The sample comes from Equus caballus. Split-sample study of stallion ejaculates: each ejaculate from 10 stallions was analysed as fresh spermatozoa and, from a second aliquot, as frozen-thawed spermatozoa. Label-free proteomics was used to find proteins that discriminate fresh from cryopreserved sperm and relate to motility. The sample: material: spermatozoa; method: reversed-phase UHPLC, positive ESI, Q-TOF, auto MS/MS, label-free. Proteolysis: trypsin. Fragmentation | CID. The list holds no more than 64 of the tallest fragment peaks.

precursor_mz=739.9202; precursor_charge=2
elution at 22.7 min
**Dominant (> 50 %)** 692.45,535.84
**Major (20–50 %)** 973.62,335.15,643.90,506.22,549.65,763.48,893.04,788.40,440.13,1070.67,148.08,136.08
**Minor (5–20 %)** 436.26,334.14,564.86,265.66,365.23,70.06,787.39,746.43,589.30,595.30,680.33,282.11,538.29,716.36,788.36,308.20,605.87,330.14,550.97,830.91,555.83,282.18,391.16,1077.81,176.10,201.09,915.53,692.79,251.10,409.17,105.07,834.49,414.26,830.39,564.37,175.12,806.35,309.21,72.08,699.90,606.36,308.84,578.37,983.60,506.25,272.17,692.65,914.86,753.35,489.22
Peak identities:
- 175.12: y1
- 692.45: y6
- 763.48: y7
- 973.62: y9
- 1070.67: y10
- 535.84: y10(2+)
- 251.10: b2
- 409.17: b4
- 506.22: b5
- 716.36: b7
- 787.39: b8
- 578.37: y5-NH3
- 555.83: y11-NH3(2+)
- 605.87: y12-H2O(2+)
- 606.36: y12-NH3(2+)
- 334.14: b3-H2O
- 391.16: b4-H2O
- 308.20: internal-PPL
- 70.06: imm. P
- 136.08: imm. Y
Possible identities: {"YSTGPPLAPPPIIR": "90%"}
Molecular formula: C70H111N17O18
Calculated monoisotopic mass: 1477.8293 Da
Precursor mass error: -2.3 ppm
Share of listed intensity explained: 45%
Observed mass: 1477.826 Da